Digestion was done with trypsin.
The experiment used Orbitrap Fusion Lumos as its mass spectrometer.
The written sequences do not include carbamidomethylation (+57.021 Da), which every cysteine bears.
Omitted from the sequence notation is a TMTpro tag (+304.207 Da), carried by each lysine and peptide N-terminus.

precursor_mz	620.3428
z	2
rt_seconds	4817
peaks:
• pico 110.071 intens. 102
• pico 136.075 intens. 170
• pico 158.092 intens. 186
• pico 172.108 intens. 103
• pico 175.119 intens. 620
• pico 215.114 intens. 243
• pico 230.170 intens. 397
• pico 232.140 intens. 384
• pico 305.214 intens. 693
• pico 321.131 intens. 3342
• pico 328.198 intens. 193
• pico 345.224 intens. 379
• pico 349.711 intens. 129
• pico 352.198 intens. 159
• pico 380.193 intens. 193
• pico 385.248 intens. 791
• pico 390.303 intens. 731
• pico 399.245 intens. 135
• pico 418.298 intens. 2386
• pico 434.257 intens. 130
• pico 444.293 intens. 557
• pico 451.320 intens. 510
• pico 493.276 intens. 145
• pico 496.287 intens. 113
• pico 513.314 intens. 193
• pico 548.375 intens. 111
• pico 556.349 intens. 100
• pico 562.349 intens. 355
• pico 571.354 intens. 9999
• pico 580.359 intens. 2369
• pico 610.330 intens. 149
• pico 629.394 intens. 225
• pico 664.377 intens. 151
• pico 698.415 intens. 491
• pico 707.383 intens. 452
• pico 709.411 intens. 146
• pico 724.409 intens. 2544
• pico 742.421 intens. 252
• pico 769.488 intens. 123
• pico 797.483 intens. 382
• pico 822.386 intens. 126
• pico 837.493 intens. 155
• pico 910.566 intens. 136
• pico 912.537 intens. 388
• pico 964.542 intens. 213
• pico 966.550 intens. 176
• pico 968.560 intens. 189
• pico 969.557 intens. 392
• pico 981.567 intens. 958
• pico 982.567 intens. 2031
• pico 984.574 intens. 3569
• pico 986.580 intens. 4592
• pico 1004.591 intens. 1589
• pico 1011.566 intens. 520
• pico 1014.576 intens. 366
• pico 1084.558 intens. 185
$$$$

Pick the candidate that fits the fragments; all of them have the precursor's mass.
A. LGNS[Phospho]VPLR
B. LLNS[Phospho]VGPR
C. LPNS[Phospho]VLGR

Option C. b and y ions matched: 3 for A, 3 for B and 7 for C.

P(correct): 99%
Explained peaks:
* 158.092 = y1-NH3
* 175.119 = y1
* 215.114 = y2-NH3
* 232.140 = y2
* 305.214 = tag ion
* 328.198 = y3-NH3
* 345.224 = y3
* 390.303 = a1
* 418.298 = b1
* 444.293 = y4
* 513.314 = y5-H3PO4
* 571.354 = precursor-H3PO4++
* 629.394 = b3
* 698.415 = b4-H3PO4
* 724.409 = y7-H3PO4
* 797.483 = b5-H3PO4
* 822.386 = y7
* 910.566 = b6-H3PO4